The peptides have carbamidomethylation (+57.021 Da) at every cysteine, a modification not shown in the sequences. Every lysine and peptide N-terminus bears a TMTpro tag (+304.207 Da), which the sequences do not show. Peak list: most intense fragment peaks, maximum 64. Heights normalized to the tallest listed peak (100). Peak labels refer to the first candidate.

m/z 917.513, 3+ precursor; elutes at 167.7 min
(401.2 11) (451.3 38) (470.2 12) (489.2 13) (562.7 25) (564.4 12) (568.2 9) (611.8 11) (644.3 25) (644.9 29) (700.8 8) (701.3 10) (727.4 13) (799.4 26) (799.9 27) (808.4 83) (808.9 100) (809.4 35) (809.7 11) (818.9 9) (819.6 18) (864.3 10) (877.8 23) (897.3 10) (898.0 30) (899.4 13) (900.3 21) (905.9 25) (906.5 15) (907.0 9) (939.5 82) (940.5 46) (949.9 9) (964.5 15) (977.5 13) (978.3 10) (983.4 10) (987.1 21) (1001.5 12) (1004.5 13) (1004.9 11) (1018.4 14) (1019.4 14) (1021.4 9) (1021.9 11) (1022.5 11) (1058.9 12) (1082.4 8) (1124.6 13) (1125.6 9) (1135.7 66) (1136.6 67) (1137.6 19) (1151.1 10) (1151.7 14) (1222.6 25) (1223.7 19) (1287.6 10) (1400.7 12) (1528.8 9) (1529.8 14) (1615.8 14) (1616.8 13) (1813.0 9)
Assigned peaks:
- y1 +K, 451.3
- y2 +I, 564.4
- y3 +Y, 727.4
- y5 +PD, 939.5
- y5++, 470.2
- y7 +PV, 1135.7
- y8 +S, 1222.6
- y8++, 611.8
- y14++, 1001.5
- b6, 977.5
- b7 +F, 1124.6
- b8 +Y, 1287.6
- b9 +L, 1400.7
- b9++, 701.3
- b10 +Q, 1528.8
- b11 +S, 1615.8
- b11++, 808.9
- b13++ +PV, 906.5
- b17++, 1151.1
- b11-H2O++, 799.4
- y5 M+1, 940.5
- b7 M+1, 1125.6
- y8 M+1, 1223.7
- b11 M+1, 1616.8
Hits:
  TFPVDIFYLQSPVPDYIK (0.99)
Modifications: only the fixed ones; Elemental formula: C121[13C]14H202N22[15N]4O34; Intensity explained: 44%; Cleavages seen: 11 of 17; Protein's organism: Homo sapiens; Precursor neutral mass: 2749.517 Da; Residues whose order the peaks leave open: T1-V4, D5-I6, P12-V13, P14-D15

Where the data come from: Derived from Homo sapiens. Experimental condition: strain: Ramos; material: cells; extract: streptavidin enrichment of probe-labelled proteins (protein-directed ABPP); method: TMT multiplex, MS3, Orbitrap; multiplexed conditions: DMSO or competitors FWG-1A, FWG-1B, FWG-2A, FWG-2B (50 µM, 3 h) followed by alkyne probes FWG-3A, FWG-3B, FWG-4A, FWG-4B (10 µM, 1 h); fraction: 10. Protease used: trypsin. Note that fragmentation was by CID. Fragment masses are of low resolution, good to about 0.5 m/z.